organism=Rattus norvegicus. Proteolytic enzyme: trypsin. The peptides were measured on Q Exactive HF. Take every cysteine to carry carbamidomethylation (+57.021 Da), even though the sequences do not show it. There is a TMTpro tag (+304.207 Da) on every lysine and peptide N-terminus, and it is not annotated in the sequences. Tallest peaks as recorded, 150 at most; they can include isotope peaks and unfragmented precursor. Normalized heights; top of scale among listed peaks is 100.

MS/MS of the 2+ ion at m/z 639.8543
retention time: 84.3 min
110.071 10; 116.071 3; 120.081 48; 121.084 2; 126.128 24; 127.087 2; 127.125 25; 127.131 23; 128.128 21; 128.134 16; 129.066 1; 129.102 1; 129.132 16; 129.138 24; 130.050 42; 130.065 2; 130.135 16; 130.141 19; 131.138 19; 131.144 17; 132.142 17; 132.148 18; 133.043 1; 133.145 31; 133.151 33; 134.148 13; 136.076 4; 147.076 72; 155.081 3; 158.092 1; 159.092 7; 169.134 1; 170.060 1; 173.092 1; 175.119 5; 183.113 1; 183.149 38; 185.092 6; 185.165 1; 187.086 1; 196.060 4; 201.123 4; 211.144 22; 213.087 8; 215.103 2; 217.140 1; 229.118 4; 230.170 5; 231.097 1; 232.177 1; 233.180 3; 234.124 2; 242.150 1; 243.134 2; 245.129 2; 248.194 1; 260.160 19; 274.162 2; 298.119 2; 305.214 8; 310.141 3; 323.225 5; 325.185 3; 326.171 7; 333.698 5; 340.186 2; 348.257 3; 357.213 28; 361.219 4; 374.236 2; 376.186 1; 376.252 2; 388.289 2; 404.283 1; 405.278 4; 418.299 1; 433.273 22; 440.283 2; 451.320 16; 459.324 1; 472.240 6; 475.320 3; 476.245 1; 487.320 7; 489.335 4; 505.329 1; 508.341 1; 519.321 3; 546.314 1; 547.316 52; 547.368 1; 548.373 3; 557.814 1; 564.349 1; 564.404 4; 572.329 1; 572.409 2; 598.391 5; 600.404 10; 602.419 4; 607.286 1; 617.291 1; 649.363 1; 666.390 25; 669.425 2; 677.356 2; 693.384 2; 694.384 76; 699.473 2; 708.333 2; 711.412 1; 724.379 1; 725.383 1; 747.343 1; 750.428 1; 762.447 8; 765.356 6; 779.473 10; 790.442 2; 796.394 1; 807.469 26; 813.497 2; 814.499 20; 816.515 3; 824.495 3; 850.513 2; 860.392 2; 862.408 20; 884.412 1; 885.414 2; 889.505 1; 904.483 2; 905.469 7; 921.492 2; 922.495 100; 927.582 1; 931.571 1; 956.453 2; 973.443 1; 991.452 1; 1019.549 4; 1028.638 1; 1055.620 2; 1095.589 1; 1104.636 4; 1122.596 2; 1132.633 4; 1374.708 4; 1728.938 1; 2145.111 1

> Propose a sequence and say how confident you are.
1. QNFIDPLQ (confidence 99%)

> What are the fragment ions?
922.50: b5, 694.38: b3, 147.08: y1, 547.32: b2, 120.08: imm(F), 183.15: int(PL-CO), 133.15: tag reporter, 133.15: tag reporter, 357.21: y3, 807.47: b4, 127.13: tag reporter, 666.39: a3, 126.13: tag reporter, 129.14: tag reporter, 127.13: tag reporter, 211.14: int(PL), 433.27: b1, 128.13: tag reporter, 131.14: tag reporter, 130.14: tag reporter, 260.16: y2, 132.15: tag reporter, 132.14: tag reporter, 131.14: tag reporter, 128.13: tag reporter, 130.14: tag reporter, 129.13: tag reporter, 134.15: tag reporter, 779.47: a4, 213.09: int(DP), 305.21: cleaved tag, 326.17: int(IDP), 905.47: b5-NH3, 185.09: int(DP-CO), 472.24: y4, 1104.64: a7, 1019.55: b6, 1132.63: b7, 201.12: int(ID-CO), 229.12: int(ID), 405.28: a1, 519.32: a2, 243.13: y2-NH3, 121.08: imm(F) isotope, 340.19: y3-NH3, 904.48: b5-H2O, 677.36: b3-NH3, 790.44: b4-NH3, 376.19: int(FID), 242.15: y2-H2O, 129.07: y1-H2O